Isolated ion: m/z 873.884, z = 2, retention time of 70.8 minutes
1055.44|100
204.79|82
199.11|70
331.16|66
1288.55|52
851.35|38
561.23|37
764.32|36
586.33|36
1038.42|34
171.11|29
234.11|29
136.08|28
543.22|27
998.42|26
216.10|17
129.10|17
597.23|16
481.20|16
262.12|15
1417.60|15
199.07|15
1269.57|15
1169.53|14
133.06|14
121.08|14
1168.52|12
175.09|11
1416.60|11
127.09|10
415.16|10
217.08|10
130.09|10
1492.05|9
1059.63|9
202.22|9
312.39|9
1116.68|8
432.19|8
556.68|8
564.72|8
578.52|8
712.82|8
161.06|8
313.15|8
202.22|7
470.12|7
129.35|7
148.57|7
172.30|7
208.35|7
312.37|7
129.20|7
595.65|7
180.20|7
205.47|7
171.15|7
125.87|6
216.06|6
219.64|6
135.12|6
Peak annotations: y1 = 133.06; y2 = 234.11; y3 = 331.16; y7 = 764.32; y8 = 851.35; y9 = 998.42; y10 = 1055.44; y11 = 1168.52; y12 = 1269.57; b2 = 217.08; b12 = 1288.55; b13 = 1416.60; y2-H2O = 216.10; y3-H2O = 313.15; y10-NH3 = 1038.42; b2-H2O = 199.07; b5-H2O = 561.23; internal IG = 171.11; internal PT = 199.11; internal FN = 262.12; y11 13C = 1169.53; b13 13C = 1417.60
Candidate: ESFNTIGFSPADQPTN + a sodium ion in place of a proton (+21.982 Da) (site open) (90%)
Precursor neutral mass: 1745.753 Da

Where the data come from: Protein cleavage by trypsin. Acquired on Q Exactive.